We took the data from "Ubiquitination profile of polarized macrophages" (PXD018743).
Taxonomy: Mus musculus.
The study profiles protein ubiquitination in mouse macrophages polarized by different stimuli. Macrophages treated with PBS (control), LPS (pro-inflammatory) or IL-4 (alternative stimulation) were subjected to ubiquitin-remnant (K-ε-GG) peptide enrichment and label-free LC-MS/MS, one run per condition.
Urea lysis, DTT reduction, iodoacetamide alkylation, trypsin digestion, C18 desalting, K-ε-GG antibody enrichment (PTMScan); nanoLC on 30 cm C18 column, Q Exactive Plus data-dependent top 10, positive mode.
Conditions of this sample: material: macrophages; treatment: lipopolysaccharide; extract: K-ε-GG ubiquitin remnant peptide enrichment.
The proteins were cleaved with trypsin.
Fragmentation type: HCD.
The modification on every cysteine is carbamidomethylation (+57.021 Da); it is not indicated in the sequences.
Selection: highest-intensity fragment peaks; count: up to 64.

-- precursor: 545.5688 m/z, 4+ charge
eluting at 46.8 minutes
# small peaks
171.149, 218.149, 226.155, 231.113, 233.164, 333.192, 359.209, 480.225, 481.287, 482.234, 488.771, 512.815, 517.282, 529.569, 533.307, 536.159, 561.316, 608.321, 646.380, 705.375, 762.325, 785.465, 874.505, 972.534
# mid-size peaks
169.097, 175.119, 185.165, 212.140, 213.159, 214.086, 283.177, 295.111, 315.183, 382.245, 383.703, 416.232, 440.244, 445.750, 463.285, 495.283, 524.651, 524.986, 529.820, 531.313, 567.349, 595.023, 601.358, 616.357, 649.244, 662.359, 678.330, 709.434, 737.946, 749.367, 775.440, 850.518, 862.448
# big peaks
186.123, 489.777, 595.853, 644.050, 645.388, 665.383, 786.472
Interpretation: GKFM[Oxidation]KPGKVVLVLAGRYSGR - 0.99
Error: +0.1 ppm | Explained intensity: 79% | From protein: Large ribosomal subunit protein eL27 (Rpl27, P61358) | Residues: 2-21 | Species: Mus musculus | Neutral mass: 2178.246 Da | Order taken from the database: V10-L11, A14-R16, Y17-G19
Peak annotations:
- 175.119: y1
- 482.234: y4
- 383.703: y7^2+
- 440.244: y8^2+
- 489.777: y9^2+
- 595.853: y11^2+
- 645.388: y12^2+
- 709.434: y13^2+
- 737.946: y14^2+
- 786.472: y15^2+
- 524.651: y15^3+
- 850.518: y16^2+
- 567.349: y16^3+
- 616.357: y17^3+
- 665.383: y18^3+
- 531.313: y19^4+
- 186.123: b2
- 333.192: b3
- 480.225: b4
- 608.321: b5
- 705.375: b6
- 445.750: b8^2+
- 495.283: b9^2+
- 601.358: b11^2+
- 678.330: y6-NH3
- 749.367: y7-NH3
- 862.448: y8-NH3
- 169.097: b2-NH3
- 315.183: b3-H2O
- 416.232: b4-CH4SO
- 972.534: b9-NH3
- 529.569: precursor-CH4SO^4+
- 185.165: int VL-CO
- 213.159: int VL
- 226.155: int KP
- 283.177: int KPG
- 295.111: int FM[Oxidation]
- 382.245: int PGKV
- 524.986: y15^3+ iso1
- 529.820: precursor-CH4SO^4+ iso1